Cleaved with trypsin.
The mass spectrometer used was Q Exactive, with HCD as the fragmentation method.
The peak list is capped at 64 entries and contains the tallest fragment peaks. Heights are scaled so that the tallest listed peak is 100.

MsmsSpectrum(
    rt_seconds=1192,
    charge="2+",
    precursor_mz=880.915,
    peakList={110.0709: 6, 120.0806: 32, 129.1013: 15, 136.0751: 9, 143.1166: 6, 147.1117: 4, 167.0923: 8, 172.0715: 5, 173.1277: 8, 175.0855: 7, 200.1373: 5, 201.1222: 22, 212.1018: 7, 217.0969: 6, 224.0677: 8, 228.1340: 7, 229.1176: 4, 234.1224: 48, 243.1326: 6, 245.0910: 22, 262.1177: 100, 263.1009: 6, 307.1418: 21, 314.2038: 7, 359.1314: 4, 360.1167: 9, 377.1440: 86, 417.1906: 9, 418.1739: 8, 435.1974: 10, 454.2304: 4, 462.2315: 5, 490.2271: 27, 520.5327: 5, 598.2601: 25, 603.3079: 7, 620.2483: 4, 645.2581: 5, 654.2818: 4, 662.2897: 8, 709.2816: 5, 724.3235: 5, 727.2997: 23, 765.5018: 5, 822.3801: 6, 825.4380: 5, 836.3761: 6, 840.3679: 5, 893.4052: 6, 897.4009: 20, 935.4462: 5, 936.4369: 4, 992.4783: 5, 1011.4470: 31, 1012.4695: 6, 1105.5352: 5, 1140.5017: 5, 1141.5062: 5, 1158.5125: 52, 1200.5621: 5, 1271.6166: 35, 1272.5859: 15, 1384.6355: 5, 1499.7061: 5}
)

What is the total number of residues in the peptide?
Peptide length = 14 residues.

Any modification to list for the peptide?
Yes, it is modified: carbamidomethylation on C13.

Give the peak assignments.
* 147.1117 = y1 +K
* 307.1418 = y2 +C(+57.02)
* 435.1974 = y3 +Q
* 598.2601 = y4 +Y
* 727.2997 = y5 +E
* 897.4009 = y7 +GI
* 1011.4470 = y8 +N
* 1158.5125 = y9 +F
* 1499.7061 = y12 +DIL
* 262.1177 = b2 +NF
* 377.1440 = b3 +D
* 490.2271 = b4 +I
* 603.3079 = b5 +L
* 129.1013 = y1-H2O
* 417.1906 = y3-H2O
* 418.1739 = y3-NH3
* 709.2816 = y5-H2O
* 822.3801 = y6-H2O
* 1140.5017 = y9-H2O
* 245.0910 = b2-NH3
* 359.1314 = b3-H2O
* 360.1167 = b3-NH3
* 234.1224 = a2
* 462.2315 = a4
* 172.0715 = internal NG
* 201.1222 = internal DI-CO
* 229.1176 = internal DI
* 243.1326 = internal IE
* 263.1009 = internal FD
* 120.0806 = Imm-F
* 136.0751 = Imm-Y
* 1141.5062 = y9-H2O 13C

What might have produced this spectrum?
NFDILFNGIEYQC(+57.02)K (0.99)

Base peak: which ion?
Peak at m/z 262.1177, assigned b2: the first 2 residues (NF), charge 1+.

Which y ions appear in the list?
y1, y2, y3, y4, y5, y7, y8, y9 and y12.

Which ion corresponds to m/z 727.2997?
m/z 727.2997 = y5; the last 5 residues (EYQCK), charge 1+.

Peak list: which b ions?
b2, b3, b4 and b5.